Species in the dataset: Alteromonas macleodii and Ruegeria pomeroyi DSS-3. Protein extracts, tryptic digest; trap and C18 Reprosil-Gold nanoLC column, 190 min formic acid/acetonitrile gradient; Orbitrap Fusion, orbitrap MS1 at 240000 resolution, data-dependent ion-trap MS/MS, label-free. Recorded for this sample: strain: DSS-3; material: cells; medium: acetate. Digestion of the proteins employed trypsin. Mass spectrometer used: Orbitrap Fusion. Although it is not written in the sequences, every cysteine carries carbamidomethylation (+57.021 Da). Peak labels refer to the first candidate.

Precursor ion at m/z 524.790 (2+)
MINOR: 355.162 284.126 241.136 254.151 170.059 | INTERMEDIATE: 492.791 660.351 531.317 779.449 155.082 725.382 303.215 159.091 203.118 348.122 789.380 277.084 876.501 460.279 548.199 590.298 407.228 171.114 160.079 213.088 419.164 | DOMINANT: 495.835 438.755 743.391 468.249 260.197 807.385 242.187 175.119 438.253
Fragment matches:
* 242.19 = b2
* 260.20 = y2
* 348.12 = M[Oxidation]EA internal
* 419.16 = M[Oxidation]EAA internal
* 460.28 = y4
* 468.25 = y8++
* 492.79 = prec-CH4SO++
* 531.32 = y5
* 660.35 = b6
* 725.38 = b7-CH4SO
* 789.38 = b7
* 807.39 = y7
Peptide matches: {"LKM[Oxidation]EAAELK": "near certain"}
Formula: C45H81N11O15S
Theoretical neutral mass: 1047.5634 Da
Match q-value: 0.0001
Protein: Adenylyl-sulfate kinase (sat, Q5LV02)
Species: Ruegeria pomeroyi
Order not fixed by the main ion series: M3-E4, L8-K9